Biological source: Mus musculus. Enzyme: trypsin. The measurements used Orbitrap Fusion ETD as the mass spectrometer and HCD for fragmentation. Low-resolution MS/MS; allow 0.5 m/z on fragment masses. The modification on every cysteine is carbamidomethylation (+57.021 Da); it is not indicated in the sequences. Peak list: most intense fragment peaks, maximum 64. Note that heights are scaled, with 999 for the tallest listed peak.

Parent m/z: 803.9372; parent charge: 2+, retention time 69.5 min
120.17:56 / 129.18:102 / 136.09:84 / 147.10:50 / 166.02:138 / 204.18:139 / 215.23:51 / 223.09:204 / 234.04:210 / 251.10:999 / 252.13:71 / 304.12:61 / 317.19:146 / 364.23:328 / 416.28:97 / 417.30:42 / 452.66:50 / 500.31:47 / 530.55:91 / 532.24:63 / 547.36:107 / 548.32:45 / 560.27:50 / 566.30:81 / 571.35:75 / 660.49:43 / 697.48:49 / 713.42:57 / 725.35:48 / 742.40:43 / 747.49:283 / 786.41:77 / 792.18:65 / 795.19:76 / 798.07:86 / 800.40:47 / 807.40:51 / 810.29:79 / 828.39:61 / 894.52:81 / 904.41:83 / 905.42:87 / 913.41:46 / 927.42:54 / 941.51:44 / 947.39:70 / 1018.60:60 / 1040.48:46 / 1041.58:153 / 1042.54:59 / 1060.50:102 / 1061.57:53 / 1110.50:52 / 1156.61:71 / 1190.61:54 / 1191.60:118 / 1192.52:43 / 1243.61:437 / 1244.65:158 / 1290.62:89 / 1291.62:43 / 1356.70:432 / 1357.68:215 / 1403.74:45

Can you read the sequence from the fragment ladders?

From precursor m/z 803.9372 and charge 2+, the neutral mass comes to 1605.860 Da.

y series, C-terminal end first, starting from the mass of water plus a proton (19.018):
y1 147.10: +128.08 = K/Q
y2 204.18: +57.08 = G
y3 317.19: +113.01 = L/I
y4 416.28: +99.09 = V
y5 547.36: +131.08 = M
y6 660.49: +113.13 = L/I
y7 807.40: +146.91 = F
y8 894.52: +87.12 = S
y9 1041.58: +147.06 = F
y10 1156.61: +115.03 = D
y11 1243.61: +87.00 = S
y12 1356.70: +113.09 = L/I
Delta mass, final y ion to intact peptide (MH+): 250.17 = a gap that may be H + L/I, or S + Y (this step gives no order)

b series, N-terminal end first, starting from the mass of a proton (1.007):
b2 251.10: +250.09 = a gap that may be H + L/I, or S + Y (this step gives no order)
b3 364.23: +113.13 = L/I
b5 566.30: +202.07 = a gap that may be A + M, or D + S, or T + T (this step gives no order)
b6 713.42: +147.12 = F
b7 800.40: +86.98 = S
b8 947.39: +146.99 = F
b9 1060.50: +113.11 = L/I
b10 1191.60: +131.10 = M
b11 1290.62: +99.02 = V
b12 1403.74: +113.12 = L/I
MH+ minus water minus the last b ion: 185.12 = a gap that may be A + N, or G + K/Q (this step gives no order)

Together the steps give <250.09>LSDFSFLMVLG(K/Q), with each open stretch written as its mass. Leu and Ile weigh the same, so both are written L.

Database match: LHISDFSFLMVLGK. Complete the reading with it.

250.09: LH, 250.143 by calculation
Whole peptide: calculated 1605.859 Da, measured 1605.860.

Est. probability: 0.99
Labelled peaks: 120.17 = F immonium, 129.18 = y1-H2O+, 147.10 = y1+, 204.18 = y2+, 223.09 = a2+, 251.10 = b2+, 317.19 = y3+, 364.23 = b3+, 416.28 = y4+, 547.36 = y5+, 566.30 = b5+, 660.49 = y6+, 713.42 = b6+, 747.49 = y13++, 800.40 = b7+, 807.40 = y7+, 894.52 = y8+, 947.39 = b8+, 1041.58 = y9+, 1060.50 = b9+, 1061.57 = b9+ isotope, 1156.61 = y10+, 1191.60 = b10+, 1192.52 = b10+ isotope, 1243.61 = y11+, 1244.65 = y11+ isotope, 1290.62 = b11+, 1291.62 = b11+ isotope, 1356.70 = y12+, 1357.68 = y12+ isotope, 1403.74 = b12+